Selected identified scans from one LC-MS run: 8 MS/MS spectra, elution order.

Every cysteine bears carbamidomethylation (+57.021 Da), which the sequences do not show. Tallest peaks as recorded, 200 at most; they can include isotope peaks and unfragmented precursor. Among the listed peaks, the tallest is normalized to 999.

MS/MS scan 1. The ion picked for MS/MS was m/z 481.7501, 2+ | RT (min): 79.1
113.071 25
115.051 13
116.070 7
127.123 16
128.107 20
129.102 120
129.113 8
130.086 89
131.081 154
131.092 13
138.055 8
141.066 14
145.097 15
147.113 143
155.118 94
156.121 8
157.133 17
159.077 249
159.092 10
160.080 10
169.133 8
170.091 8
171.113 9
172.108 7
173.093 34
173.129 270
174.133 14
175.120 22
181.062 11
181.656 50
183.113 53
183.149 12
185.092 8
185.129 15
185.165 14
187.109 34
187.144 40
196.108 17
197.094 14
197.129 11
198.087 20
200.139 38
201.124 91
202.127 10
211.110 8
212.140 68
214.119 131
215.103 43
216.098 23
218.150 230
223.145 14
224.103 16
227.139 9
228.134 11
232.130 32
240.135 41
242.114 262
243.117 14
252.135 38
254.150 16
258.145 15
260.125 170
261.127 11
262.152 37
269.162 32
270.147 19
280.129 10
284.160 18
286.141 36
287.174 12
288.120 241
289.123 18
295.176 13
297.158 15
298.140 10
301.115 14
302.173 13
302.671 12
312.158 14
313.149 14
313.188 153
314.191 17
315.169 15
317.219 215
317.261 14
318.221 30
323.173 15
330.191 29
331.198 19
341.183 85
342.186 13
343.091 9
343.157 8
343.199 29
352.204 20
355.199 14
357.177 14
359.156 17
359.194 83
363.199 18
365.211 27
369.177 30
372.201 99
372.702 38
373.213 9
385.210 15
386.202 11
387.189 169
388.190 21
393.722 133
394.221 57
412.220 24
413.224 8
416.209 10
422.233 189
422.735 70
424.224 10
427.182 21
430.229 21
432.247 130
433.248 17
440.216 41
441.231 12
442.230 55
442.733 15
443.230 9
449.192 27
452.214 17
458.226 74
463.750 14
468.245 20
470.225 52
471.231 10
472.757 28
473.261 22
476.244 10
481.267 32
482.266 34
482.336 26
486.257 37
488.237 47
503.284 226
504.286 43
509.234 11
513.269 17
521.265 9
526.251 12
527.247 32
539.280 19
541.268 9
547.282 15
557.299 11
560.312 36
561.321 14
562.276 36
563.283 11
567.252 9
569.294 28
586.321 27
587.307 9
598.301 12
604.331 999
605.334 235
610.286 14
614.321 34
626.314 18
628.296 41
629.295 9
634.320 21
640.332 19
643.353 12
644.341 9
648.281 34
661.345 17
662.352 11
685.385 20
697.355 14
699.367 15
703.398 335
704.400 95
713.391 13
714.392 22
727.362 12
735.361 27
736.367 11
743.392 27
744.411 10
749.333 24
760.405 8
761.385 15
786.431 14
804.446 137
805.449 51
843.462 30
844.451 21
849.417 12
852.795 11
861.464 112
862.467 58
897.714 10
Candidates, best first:
1) LNTSAVDSR (90%)
Mods: none
Bond coverage: 8 of 8
Peak identities: 129.11 -> Imm-R | 175.12 -> y1 | 200.14 -> a2 | 211.11 -> b2-NH3 | 228.13 -> b2 | 262.15 -> y2 | 312.16 -> b3-NH3 | 416.21 -> b4 | 470.23 -> b5-NH3 | 471.23 -> b5-NH3 isotope | 476.24 -> y4 | 547.28 -> y5 | 569.29 -> b6-NH3 | 586.32 -> b6 | 634.32 -> y6 | 735.36 -> y7 | 736.37 -> y7 isotope | 849.42 -> y8
Apparently also in the isolation window: TGTVTADVAK (2+, m/z 481.76): 147.11 -> y1 | 159.08 -> b2 | 218.15 -> y2 | 260.13 -> b3 | 317.22 -> y3 | 359.19 -> b4 | 432.25 -> y4 | 503.28 -> y5 | 604.33 -> y6 | 703.40 -> y7 | 804.45 -> y8 | 861.46 -> y9

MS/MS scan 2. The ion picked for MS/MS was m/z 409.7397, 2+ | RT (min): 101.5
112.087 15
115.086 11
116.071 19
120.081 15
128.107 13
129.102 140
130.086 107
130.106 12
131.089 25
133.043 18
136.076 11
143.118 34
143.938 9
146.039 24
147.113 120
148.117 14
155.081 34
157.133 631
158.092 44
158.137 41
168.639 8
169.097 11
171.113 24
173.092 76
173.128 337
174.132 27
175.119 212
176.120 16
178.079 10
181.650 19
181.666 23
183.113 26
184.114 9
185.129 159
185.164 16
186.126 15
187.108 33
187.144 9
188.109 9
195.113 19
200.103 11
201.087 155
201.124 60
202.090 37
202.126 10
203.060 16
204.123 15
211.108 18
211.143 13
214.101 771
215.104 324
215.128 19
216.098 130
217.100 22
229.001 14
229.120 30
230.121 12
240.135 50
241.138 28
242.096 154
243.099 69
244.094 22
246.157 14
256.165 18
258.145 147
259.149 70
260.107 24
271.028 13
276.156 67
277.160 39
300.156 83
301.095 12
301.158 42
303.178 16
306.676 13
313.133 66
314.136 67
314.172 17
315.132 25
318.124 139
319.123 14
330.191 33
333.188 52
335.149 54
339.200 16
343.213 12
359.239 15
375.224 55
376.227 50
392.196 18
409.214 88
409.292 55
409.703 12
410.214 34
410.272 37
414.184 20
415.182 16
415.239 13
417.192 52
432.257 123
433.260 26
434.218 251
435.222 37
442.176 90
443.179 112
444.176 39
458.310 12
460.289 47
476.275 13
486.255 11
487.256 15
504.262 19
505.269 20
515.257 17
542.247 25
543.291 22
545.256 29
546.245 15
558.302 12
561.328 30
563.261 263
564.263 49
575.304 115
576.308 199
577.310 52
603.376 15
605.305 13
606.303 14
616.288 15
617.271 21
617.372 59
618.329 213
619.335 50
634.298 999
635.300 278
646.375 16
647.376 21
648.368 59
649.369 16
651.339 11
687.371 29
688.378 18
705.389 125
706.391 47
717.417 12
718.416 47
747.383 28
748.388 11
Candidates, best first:
1) LGSTTIAR (90%)
Mods: none
Bond coverage: 7 of 7
Peak identities: 112.09 -> Imm-R-NH3 | 143.12 -> a2 | 158.09 -> y1-NH3 | 171.11 -> b2 | 175.12 -> y1 | 176.12 -> y1 isotope | 240.14 -> b3-H2O | 246.16 -> y2 | 258.15 -> b3 | 359.24 -> y3 | 460.29 -> y4 | 648.37 -> y6 | 649.37 -> y6 isotope | 705.39 -> y7 | 706.39 -> y7 isotope
Apparently also in the isolation window: ALAEVCR (2+, m/z 409.71): 185.13 -> b2 | 256.17 -> b3 | 335.15 -> y2 | 434.22 -> y3 | 563.26 -> y4 | 634.30 -> y5 | 747.38 -> y6

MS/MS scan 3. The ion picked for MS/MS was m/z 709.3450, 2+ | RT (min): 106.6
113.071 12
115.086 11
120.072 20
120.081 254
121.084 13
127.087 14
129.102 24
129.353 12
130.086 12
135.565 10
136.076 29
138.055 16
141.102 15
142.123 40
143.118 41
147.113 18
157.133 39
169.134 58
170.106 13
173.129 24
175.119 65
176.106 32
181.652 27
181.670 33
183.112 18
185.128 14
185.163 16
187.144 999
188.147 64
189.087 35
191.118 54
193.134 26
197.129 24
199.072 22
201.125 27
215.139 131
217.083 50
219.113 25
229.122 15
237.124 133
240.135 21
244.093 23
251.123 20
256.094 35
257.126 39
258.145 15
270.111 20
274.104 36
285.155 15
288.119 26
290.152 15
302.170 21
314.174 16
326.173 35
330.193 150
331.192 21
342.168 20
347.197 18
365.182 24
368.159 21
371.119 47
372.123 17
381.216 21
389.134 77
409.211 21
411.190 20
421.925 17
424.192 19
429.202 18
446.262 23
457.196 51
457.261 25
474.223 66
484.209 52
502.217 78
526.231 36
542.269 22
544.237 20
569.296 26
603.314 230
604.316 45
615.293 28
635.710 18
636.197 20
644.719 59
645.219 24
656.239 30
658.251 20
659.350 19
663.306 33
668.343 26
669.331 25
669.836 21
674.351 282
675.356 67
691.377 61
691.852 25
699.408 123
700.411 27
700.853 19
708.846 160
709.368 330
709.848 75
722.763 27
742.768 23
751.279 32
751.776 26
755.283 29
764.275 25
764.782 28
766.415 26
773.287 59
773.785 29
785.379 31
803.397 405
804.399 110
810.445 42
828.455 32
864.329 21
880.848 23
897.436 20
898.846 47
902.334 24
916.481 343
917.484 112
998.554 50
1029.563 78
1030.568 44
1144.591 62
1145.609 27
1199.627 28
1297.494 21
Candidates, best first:
1) DGTDLLEAPTTER (98%)
Mods: none
Bond coverage: 7 of 12
Peak identities: 175.12 -> y1 | 256.09 -> b3-H2O | 274.10 -> b3 | 314.17 -> LEA internal | 371.12 -> b4-H2O | 372.12 -> b4-H2O isotope | 389.13 -> b4 | 429.20 -> PTTE internal | 474.22 -> a5 | 484.21 -> b5-H2O | 502.22 -> b5 | 603.31 -> y5 | 604.32 -> y5 isotope | 674.35 -> y6 | 675.36 -> y6 isotope | 785.38 -> y7-H2O | 803.40 -> y7 | 804.40 -> y7 isotope | 916.48 -> y8 | 917.48 -> y8 isotope | 1029.56 -> y9 | 1030.57 -> y9 isotope | 1144.59 -> y10

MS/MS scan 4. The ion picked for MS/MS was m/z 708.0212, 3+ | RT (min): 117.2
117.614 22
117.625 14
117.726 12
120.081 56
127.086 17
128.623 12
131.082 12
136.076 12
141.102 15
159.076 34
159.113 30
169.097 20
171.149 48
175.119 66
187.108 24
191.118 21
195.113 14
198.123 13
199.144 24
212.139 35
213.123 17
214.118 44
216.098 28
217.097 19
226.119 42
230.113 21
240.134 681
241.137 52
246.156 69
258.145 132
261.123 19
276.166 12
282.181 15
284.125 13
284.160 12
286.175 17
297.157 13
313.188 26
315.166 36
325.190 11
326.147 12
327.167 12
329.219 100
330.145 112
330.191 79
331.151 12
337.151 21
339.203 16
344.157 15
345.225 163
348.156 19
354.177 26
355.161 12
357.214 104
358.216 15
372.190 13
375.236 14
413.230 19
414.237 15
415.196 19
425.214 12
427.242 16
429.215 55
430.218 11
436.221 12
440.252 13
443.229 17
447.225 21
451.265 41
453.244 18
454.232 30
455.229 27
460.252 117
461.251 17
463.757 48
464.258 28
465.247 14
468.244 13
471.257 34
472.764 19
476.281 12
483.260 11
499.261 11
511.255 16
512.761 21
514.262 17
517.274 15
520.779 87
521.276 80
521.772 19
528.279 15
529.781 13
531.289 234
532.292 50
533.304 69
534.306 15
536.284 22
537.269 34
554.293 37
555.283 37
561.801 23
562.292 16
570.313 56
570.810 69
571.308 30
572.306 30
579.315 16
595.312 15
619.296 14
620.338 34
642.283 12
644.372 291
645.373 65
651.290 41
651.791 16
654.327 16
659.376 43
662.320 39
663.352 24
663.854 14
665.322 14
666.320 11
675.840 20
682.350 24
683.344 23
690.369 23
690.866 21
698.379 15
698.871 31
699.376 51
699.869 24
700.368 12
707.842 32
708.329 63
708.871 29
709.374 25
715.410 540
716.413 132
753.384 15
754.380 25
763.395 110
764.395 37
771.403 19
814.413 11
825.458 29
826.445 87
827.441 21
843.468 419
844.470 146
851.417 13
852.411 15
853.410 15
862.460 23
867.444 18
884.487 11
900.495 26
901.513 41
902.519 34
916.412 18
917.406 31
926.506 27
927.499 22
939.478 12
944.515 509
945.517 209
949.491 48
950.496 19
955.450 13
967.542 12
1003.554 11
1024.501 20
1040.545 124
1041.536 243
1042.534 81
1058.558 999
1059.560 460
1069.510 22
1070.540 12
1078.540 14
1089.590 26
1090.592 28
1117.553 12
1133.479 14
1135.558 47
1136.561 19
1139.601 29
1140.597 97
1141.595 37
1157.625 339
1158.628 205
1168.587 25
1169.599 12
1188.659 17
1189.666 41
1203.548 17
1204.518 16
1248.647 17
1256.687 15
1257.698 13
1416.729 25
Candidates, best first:
1) (ac)-AFSVQMPALGESVTEGTVTR (90%)
Mods: acetylation on the N-terminus
Bond coverage: 15 of 19
Peak identities: 120.08 -> Imm-F | 175.12 -> y1 | 261.12 -> b2 | 276.17 -> y2 | 330.15 -> b3-H2O | 331.15 -> b3-H2O isotope | 348.16 -> b3 | 375.24 -> y3 | 429.22 -> b4-H2O | 430.22 -> b4-H2O isotope | 447.23 -> b4 | 476.28 -> y4 | 533.30 -> y5 | 534.31 -> y5 isotope | 763.40 -> y7 | 764.40 -> y7 isotope | 862.46 -> y8 | 949.49 -> y9 | 950.50 -> y9 isotope | 1078.54 -> y10 | 1117.55 -> y11-H2O | 1135.56 -> y11 | 1136.56 -> y11 isotope | 1248.65 -> y12 | 1416.73 -> y14
Apparently also in the isolation window: ASVVNTQALADVAR (2+, m/z 707.89): 159.08 -> b2 | 246.16 -> y2 | 258.15 -> b3 | 345.23 -> y3 | 357.21 -> b4 | 460.25 -> y4 | 471.26 -> b5 | 531.29 -> y5 | 572.31 -> b6 | 644.37 -> y6 | 715.41 -> y7 | 771.40 -> b8 | 843.47 -> y8 | 884.49 -> b9 | 944.52 -> y9 | 1058.56 -> y10 | 1070.54 -> b11 | 1157.63 -> y11 | 1256.69 -> y12

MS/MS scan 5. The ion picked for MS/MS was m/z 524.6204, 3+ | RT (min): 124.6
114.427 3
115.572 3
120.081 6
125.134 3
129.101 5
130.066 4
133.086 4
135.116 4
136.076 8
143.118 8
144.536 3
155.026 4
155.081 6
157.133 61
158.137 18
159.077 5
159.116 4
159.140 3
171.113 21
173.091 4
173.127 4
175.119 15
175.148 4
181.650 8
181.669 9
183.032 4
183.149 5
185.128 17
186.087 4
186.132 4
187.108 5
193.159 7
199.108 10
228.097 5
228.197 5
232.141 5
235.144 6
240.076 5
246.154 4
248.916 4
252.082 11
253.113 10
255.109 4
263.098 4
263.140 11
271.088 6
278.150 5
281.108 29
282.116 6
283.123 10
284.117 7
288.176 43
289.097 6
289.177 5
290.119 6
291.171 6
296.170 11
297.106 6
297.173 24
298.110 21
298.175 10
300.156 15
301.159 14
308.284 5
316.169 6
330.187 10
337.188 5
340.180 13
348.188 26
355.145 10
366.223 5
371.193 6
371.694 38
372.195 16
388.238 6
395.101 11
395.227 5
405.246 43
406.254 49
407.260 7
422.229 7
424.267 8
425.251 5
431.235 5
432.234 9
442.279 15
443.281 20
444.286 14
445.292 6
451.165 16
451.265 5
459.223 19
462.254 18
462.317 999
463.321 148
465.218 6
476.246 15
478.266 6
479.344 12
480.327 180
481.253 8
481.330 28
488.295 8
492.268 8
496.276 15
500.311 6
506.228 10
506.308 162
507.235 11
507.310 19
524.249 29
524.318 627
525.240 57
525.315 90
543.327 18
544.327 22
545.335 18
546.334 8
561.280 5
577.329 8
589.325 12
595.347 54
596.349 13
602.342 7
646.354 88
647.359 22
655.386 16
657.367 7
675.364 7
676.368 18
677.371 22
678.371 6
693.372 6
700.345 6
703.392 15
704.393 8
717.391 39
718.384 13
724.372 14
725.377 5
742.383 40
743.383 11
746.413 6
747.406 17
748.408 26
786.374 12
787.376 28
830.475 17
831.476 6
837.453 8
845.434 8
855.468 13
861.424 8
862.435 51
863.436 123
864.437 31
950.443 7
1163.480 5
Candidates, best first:
1) TPPTVVM(ox)LAGLQGSGK (90%)
Mods: oxidation on M7
Bond coverage: 10 of 15
Peak identities: 129.10 -> y1-H2O | 171.11 -> a2 | 187.11 -> y2-NH3 | 199.11 -> b2 | 278.15 -> b3-H2O | 291.17 -> y3 | 348.19 -> y4 | 459.22 -> y5-NH3 | 476.25 -> y5 | 478.27 -> b5-H2O | 496.28 -> b5 | 589.33 -> y6 | 595.35 -> b6 | 596.35 -> b6 isotope | 646.35 -> y7 | 647.36 -> y7 isotope | 717.39 -> y8 | 724.37 -> b7-H2O | 725.38 -> b7-H2O isotope | 742.38 -> b7 | 743.38 -> b7 isotope | 830.48 -> y9 | 831.48 -> y9 isotope | 837.45 -> b8-H2O | 855.47 -> b8

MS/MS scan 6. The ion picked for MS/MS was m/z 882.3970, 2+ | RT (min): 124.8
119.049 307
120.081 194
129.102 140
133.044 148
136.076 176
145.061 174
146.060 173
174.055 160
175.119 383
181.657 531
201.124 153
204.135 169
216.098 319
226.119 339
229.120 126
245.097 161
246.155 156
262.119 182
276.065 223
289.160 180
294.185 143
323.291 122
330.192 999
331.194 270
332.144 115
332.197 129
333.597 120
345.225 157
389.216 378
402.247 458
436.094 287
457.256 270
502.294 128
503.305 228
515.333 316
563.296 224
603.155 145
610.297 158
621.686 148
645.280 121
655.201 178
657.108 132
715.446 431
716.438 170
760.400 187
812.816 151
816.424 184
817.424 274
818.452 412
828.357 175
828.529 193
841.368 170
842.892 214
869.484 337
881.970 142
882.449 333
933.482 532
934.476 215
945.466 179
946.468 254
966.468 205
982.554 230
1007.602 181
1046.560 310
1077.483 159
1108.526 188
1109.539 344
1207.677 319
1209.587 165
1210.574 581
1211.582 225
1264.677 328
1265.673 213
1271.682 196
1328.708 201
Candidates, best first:
1) CDCGPQLDAALAM(ox)VAR (99%)
Mods: oxidation on M13
Bond coverage: 10 of 15
Peak identities: 133.04 -> a1 | 175.12 -> y1 | 246.16 -> y2 | 276.07 -> b2 | 345.23 -> y3 | 436.09 -> b3 | 563.30 -> y5 | 818.45 -> y8 | 869.48 -> y9-CH4SO | 933.48 -> y9 | 1046.56 -> y10 | 1207.68 -> y12-CH4SO | 1271.68 -> y12 | 1328.71 -> y13

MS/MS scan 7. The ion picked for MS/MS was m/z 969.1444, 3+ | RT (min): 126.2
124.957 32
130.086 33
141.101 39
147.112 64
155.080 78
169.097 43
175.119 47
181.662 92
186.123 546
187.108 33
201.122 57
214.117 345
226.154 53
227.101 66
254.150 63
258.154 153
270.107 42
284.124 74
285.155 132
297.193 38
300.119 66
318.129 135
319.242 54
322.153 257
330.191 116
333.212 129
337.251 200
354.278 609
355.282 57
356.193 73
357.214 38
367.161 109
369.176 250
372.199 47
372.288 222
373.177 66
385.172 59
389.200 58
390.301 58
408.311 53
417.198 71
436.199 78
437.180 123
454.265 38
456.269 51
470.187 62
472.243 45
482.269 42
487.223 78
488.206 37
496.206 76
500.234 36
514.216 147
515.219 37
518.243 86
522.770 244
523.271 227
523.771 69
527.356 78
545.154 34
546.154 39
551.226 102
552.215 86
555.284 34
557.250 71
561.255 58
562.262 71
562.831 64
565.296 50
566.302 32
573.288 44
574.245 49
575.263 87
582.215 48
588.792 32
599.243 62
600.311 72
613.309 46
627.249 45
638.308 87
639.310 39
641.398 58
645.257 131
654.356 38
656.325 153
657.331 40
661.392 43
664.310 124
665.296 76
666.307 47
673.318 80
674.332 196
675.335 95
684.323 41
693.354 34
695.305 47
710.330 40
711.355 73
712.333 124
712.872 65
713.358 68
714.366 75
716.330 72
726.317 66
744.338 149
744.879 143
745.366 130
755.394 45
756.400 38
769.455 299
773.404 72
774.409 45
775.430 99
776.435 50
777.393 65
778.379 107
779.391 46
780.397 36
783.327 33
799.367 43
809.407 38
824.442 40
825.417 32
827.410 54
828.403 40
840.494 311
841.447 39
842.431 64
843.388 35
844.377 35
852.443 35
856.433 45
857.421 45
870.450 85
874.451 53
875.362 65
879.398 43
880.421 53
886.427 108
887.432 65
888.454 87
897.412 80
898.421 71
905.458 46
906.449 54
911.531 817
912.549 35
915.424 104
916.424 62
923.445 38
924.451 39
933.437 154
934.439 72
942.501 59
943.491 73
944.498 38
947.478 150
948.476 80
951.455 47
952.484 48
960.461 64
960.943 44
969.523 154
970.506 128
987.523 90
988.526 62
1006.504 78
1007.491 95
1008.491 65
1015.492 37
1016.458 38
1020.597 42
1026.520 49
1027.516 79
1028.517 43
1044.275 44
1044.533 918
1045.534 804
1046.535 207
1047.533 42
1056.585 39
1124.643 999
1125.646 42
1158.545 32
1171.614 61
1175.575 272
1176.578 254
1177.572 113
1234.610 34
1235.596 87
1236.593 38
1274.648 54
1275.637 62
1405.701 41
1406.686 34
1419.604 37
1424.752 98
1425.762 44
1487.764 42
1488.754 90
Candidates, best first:
1) TTDVTGVVTLPEGTEMVMPGDNTNISVK (99%)
Mods: none
Bond coverage: 16 of 27
Peak identities: 130.09 -> y1-NH3 | 147.11 -> y1 | 270.11 -> PGD internal | 284.12 -> PEG internal | 300.12 -> b3-H2O | 318.13 -> b3 | 333.21 -> y3 | 357.21 -> VTGV internal | 385.17 -> PEGT internal | 389.20 -> a4 | 417.20 -> b4 | 500.23 -> b5-H2O | 514.22 -> PEGTE internal | 515.22 -> PEGTE internal isotope | 518.24 -> b5 | 522.77 -> y10^2+ | 523.27 -> y10^2+ isotope | 523.77 -> y10^2+ 2nd isotope | 557.25 -> b6-H2O | 575.26 -> b6 | 599.24 -> PGDNTN internal | 645.26 -> PEGTEM internal | 656.33 -> b7-H2O | 657.33 -> b7-H2O isotope | 661.39 -> y6 | 674.33 -> b7 | 675.34 -> b7 isotope | 755.39 -> b8-H2O | 756.40 -> b8-H2O isotope | 773.40 -> b8 | 774.41 -> b8 isotope | 775.43 -> y7 | 776.44 -> y7 isotope | 856.43 -> b9-H2O | 874.45 -> b9 | 947.48 -> y9 | 948.48 -> y9 isotope | 987.52 -> b10 | 988.53 -> b10 isotope | 1007.49 -> y19-H2O^2+ | 1026.52 -> y10-H2O | 1027.52 -> y10-NH3 | 1028.52 -> y10-NH3 isotope | 1044.53 -> y10 | 1045.53 -> y10 isotope | 1046.54 -> y10 2nd isotope | 1047.53 -> y10 3rd isotope | 1158.55 -> y11-NH3 | 1175.58 -> y11 | 1176.58 -> y11 isotope | 1177.57 -> y11 2nd isotope | 1274.65 -> y12

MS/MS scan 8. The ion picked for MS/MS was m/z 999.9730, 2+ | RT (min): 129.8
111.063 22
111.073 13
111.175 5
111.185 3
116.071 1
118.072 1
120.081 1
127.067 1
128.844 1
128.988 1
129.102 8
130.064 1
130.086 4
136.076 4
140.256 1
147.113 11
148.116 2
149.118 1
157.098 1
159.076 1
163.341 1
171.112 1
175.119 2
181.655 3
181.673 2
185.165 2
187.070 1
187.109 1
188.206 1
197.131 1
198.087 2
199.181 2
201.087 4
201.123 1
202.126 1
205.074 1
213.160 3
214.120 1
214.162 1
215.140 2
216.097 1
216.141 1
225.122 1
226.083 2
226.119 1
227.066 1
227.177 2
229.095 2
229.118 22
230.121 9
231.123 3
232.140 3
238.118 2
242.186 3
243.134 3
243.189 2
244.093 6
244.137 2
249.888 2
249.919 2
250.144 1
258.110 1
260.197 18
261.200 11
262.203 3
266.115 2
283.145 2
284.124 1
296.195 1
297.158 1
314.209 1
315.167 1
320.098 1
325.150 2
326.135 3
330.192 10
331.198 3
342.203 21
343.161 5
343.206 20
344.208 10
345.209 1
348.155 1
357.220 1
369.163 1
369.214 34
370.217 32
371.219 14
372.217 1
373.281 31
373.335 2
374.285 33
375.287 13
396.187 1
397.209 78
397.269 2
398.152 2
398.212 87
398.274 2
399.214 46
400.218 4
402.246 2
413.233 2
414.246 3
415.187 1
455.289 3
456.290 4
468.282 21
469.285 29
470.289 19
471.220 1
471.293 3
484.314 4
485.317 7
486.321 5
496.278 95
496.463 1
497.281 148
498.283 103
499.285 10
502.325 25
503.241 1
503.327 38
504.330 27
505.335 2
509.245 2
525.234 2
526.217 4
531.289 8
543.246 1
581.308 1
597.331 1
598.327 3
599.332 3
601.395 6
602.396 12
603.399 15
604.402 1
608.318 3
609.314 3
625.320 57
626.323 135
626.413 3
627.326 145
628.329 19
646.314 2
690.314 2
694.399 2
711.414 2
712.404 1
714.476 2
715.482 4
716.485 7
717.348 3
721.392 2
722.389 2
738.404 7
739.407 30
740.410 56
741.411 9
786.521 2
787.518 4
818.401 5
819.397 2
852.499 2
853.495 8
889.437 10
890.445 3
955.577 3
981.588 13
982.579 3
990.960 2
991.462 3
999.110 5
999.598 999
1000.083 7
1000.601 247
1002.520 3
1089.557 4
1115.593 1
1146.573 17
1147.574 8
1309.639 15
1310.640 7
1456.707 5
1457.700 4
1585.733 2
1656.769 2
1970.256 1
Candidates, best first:
1) QDVAEFYGSIATADEAVGR (90%)
Mods: none
Bond coverage: 15 of 18
Peak identities: 120.08 -> Imm-F | 136.08 -> Imm-Y | 175.12 -> y1 | 216.10 -> a2 | 226.08 -> b2-H2O | 227.07 -> b2-NH3 | 232.14 -> y2 | 244.09 -> b2 | 315.17 -> a3 | 325.15 -> b3-H2O | 326.14 -> b3-NH3 | 343.16 -> b3 | 396.19 -> b4-H2O | 402.25 -> y4 | 525.23 -> b5-H2O | 526.22 -> b5-NH3 | 531.29 -> y5 | 543.25 -> b5 | 646.31 -> y6 | 690.31 -> b6 | 717.35 -> y7 | 818.40 -> y8 | 819.40 -> y8 isotope | 889.44 -> y9 | 890.45 -> y9 isotope | 990.96 -> precursor-H2O^2+ | 991.46 -> precursor-NH3^2+ | 1002.52 -> y10 | 1089.56 -> y11 | 1146.57 -> y12 | 1147.57 -> y12 isotope | 1309.64 -> y13 | 1310.64 -> y13 isotope | 1456.71 -> y14 | 1457.70 -> y14 isotope

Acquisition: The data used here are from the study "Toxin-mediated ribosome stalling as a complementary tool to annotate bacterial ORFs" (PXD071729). The sample analysed here came from Mycobacterium tuberculosis H37Rv. Cleaved with trypsin. The instrument used was Orbitrap Eclipse.